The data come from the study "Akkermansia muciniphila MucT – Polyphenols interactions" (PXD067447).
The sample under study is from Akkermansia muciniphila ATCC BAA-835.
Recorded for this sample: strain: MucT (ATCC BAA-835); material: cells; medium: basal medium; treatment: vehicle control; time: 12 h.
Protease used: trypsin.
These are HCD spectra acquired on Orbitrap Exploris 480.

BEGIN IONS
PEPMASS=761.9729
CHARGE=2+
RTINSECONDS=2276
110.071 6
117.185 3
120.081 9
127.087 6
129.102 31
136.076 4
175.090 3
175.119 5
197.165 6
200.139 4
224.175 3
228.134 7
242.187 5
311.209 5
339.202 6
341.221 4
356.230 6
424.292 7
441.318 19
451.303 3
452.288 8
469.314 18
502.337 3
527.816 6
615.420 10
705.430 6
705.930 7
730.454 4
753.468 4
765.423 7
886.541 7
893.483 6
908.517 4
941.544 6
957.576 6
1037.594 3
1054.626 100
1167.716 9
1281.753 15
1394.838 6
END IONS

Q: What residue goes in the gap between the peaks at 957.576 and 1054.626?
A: The match is proline (P): gap 97.050, residue mass 97.053.

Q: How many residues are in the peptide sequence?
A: Number of residues: 14.

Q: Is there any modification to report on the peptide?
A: Modifications to report: none.

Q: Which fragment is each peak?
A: 502.337 (y4); 615.420 (y5 +I); 730.454 (y6 +D); 886.541 (y8 +GV); 957.576 (y9 +A); 1054.626 (y10 +P); 527.816 (y10++); 1167.716 (y11 +L); 1281.753 (y12 +N); 1394.838 (y13 +L); 242.187 (b2 +KL); 356.230 (b3 +N); 469.314 (b4 +L); 908.517 (b9); 1037.594 (y10-NH3); 224.175 (b2-H2O); 339.202 (b3-NH3); 451.303 (b4-H2O); 452.288 (b4-NH3); 441.318 (a4); 200.139 (int LN-CO); 228.134 (int LN); 341.221 (int LNL)

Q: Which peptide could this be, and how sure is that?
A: KLNLPAGVDITIRI 99%

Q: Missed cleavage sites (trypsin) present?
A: 2 in total, after K1 and R13.

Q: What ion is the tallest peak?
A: The peak at m/z 1054.626 is the ion y10, which here means the last 10 residues (PAGVDITIRI), charge 1+.